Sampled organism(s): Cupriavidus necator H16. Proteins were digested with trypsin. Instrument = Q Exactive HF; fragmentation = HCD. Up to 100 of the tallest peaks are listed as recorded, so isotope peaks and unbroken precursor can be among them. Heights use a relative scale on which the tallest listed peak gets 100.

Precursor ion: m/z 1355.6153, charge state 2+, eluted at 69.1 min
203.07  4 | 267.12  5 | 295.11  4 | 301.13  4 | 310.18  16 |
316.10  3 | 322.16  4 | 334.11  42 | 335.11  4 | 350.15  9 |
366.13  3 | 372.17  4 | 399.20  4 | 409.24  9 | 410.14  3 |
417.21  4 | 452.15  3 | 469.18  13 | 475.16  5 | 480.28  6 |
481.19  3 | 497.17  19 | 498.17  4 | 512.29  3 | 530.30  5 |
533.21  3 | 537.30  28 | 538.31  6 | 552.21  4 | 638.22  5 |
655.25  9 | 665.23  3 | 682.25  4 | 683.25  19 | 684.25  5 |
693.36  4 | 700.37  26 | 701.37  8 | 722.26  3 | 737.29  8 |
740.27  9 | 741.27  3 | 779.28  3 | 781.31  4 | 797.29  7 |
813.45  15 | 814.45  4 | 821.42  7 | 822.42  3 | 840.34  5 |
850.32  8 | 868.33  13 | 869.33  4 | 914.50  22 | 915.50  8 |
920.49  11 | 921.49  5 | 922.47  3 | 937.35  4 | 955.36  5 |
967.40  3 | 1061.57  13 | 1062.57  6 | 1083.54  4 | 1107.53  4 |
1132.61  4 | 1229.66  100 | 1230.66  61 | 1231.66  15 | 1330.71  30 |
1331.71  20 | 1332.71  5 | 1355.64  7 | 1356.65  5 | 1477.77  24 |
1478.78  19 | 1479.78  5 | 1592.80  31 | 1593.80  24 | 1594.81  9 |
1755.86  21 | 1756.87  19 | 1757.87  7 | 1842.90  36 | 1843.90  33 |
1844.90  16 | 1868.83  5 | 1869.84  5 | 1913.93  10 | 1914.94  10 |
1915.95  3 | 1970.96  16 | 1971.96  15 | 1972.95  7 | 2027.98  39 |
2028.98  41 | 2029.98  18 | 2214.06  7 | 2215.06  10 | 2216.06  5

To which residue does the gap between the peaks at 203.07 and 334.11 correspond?
A gap of 131.04 fits methionine (M), residue mass 131.04.

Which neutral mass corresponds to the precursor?
M = (m/z − 1.00728) × 2 = 2709.216 Da.

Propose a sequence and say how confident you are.
SDMYWGGASYDFTPAFTLYGAVYK
Confidence: 99%

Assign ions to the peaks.
1229.66 [y_11], 1230.66 [y_11 13C], 334.11 [b_3], 2028.98 [y_19 13C], 2027.98 [y_19], 1842.90 [y_16], 1843.90 [y_16 13C], 1592.80 [y_14], 1330.71 [y_12], 537.30 [y_5], 700.37 [y_6], 1477.77 [y_13], 1593.80 [y_14 13C], 914.50 [y_8], 1755.86 [y_15], 1331.71 [y_12 13C], 497.17 [b_4], 1756.87 [y_15 13C], 1478.78 [y_13 13C], 683.25 [b_5], 2029.98 [y_19 13C2], 1844.90 [y_16 13C2], 310.18 [y_2], 1970.96 [y_18], 1231.66 [y_11 13C2], 1971.96 [y_18 13C], 813.45 [y_7], 469.18 [a_4], 868.33 [b_8], 1061.57 [y_9], 1914.94 [y_17 13C], 1913.93 [y_17], 2215.06 [y_20 13C], 740.27 [b_6], 1594.81 [y_14 13C2], 655.25 [a_5], 409.24 [y_3], 350.15 [int. YW], 915.50 [y_8 13C], 701.37 [y_6 13C], 850.32 [b_8-18], 2214.06 [y_20], 1757.87 [y_15 13C2], 1972.95 [y_18 13C2], 797.29 [b_7], 538.31 [y_5 13C], 1062.57 [y_9 13C], 480.28 [y_4], 1479.78 [y_13 13C2], 2216.06 [y_20 13C2], 267.12 [int. MY-28], 684.25 [b_5 13C], 1332.71 [y_12 13C2], 840.34 [a_8], 955.36 [b_9], 530.30 [int. PAFTL], 869.33 [b_8 13C], 322.16 [int. YW-28], 693.36 [int. PAFTLY], 301.13 [int. WGG], 814.45 [y_7 13C], 1132.61 [y_10], 937.35 [b_9-18], 295.11 [int. MY], 203.07 [b_2], 1107.53 [y_20^2], 335.11 [b_3 13C], 417.21 [int. FTPA], 372.17 [int. WGGA], 498.17 [b_4 13C], 722.26 [b_6-18], 410.14 [int. DMY], 665.23 [b_5-18], 481.19 [int. MYW], 1915.95 [y_17 13C2], 779.28 [b_7-18], 316.10 [b_3-18], 741.27 [b_6 13C], 366.13 [int. SYD]

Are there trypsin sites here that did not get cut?
No missed sites.